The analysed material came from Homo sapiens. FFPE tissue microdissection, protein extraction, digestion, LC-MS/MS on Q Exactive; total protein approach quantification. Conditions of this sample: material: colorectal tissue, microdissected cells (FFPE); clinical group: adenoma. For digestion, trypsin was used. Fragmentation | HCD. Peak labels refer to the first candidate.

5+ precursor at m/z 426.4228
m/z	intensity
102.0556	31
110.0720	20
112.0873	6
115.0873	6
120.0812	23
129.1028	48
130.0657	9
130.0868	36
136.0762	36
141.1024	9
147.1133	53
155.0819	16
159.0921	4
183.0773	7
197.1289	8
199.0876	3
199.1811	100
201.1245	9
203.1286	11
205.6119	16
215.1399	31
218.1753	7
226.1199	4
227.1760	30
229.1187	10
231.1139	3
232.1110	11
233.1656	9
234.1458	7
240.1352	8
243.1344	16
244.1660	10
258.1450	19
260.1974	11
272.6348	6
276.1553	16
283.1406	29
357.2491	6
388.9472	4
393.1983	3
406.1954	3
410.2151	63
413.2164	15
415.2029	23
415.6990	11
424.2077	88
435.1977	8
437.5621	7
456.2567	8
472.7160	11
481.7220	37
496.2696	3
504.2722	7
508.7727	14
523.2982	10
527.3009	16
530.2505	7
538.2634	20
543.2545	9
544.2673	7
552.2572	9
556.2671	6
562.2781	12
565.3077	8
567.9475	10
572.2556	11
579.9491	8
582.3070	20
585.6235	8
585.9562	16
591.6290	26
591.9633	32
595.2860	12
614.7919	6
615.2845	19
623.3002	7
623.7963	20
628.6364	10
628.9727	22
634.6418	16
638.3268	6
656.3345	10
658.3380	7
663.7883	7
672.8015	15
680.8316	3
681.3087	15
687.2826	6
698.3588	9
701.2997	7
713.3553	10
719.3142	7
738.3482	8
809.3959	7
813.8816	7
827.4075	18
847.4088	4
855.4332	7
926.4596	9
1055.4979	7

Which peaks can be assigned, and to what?
147.1133 y1 +K, 276.1553 y2 +E, 413.2164 y3 +H, 847.4088 y6 +YRD, 424.2077 y6++, 283.1406 y6+++, 481.7220 y7++ +D, 538.2634 y8++ +L, 595.2860 y9++ +N, 623.7963 y10++ +G, 681.3087 y11++ +D, 544.2673 y13+++ +RI, 567.9475 y14+++ +A, 591.6290 y15+++ +A, 634.6418 y16+++ +E, 227.1760 b2 +LL, 129.1028 y1-H2O, 130.0868 y1-NH3, 258.1450 y2-H2O, 415.2029 y6-H2O++, 415.6990 y6-NH3++, 472.7160 y7-H2O++, 614.7919 y10-H2O++, 615.2845 y10-NH3++, 672.8015 y11-NH3++, 199.1811 a2, 201.1245 ID-CO internal, 215.1399 LE-CO internal, 229.1187 ID internal, 243.1344 LE internal, 435.1977 DYR internal, 456.2567 ARID internal, 572.2556 YRDH internal, 102.0556 Imm-E, 110.0720 Imm-H, 112.0873 Imm-R-NH3, 136.0762 Imm-Y, 591.9633 y15+++ isotope

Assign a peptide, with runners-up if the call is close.
LLEAARIDGNLDYRDHEK - firm

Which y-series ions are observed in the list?
y1, y2, y3, y6, y7, y8, y9, y10, y11, y13, y14, y15 and y16.